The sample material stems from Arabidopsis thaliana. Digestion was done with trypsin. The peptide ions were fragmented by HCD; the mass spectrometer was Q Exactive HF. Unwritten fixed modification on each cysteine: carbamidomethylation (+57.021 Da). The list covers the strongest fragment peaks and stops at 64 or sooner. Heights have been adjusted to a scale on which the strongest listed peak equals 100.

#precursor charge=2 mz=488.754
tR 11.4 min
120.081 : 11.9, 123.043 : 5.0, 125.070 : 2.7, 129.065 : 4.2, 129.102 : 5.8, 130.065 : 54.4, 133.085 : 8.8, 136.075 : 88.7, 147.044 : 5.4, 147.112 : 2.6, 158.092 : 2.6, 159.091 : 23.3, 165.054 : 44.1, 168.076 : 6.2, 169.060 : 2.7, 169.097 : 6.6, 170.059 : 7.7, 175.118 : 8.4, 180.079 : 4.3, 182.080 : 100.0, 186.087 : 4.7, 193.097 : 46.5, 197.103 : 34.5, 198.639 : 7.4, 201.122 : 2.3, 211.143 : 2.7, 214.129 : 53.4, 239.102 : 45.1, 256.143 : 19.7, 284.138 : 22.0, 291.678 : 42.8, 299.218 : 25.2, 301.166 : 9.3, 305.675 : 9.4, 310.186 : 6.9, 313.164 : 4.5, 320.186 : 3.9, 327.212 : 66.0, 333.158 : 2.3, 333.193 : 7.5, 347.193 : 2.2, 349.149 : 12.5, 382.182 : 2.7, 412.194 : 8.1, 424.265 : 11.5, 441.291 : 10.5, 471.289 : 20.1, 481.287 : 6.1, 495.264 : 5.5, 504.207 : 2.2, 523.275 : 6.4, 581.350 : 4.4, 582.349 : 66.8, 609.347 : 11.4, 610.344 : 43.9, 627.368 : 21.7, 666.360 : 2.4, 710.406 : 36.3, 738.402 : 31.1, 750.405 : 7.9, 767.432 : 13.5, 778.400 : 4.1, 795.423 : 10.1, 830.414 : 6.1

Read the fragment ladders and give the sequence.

Precursor at m/z 488.754 and 2+, hence neutral mass 975.493 Da.

For the b series, read from the N-terminus and start from a proton (1.007):
b2 214.129: +213.122 = a gap that could be G + R, or N + V
b3 327.212: +113.083 = L/I
b4 424.265: +97.053 = P
b5 610.344: +186.079 = W
b6 738.402: +128.058 = Q
b7 795.423: +57.021 = G
Whole peptide (MH+, less water) minus the last b ion: 163.07 = Y

That gives [213.122 Da]LPWQGY; these steps do not settle the rest. L = Leu or Ile.

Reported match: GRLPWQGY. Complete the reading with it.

The gap of 213.122 is GR, calculated 213.123.
The peptide's calculated mass is 975.493 Da.

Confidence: 0.99
Marked peaks:
182.08,y1
239.10,y2
214.13,b2
327.21,b3
424.27,b4
610.34,b5
305.68,b5 2+
738.40,b6
795.42,b7
349.15,y3-H2O
197.10,b2-NH3
310.19,b3-NH3
778.40,b7-NH3
299.22,a3
582.35,a5
710.41,a6
767.43,a7
158.09,internal QG-CO
186.09,internal QG
211.14,internal LP
256.14,internal PW-CO
284.14,internal PW
412.19,internal PWQ
136.08,immonium Y
159.09,immonium W